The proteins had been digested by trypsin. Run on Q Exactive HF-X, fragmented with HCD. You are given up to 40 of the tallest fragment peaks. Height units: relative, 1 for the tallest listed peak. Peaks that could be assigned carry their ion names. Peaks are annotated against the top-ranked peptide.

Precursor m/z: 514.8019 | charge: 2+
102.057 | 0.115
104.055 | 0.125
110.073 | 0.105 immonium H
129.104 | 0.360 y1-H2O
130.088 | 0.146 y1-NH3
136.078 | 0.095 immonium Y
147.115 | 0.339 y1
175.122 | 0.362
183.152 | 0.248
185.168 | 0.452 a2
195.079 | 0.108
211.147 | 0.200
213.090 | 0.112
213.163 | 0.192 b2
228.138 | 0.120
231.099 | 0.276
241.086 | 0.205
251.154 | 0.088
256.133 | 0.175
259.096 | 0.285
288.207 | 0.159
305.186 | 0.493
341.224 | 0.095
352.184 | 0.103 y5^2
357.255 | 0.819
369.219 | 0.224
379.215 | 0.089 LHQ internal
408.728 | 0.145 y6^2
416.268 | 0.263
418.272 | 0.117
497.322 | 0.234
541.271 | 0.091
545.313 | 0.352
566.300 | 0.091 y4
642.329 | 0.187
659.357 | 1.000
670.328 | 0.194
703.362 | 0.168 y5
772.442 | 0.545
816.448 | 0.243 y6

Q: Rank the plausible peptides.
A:
1) VILHQYQK | probable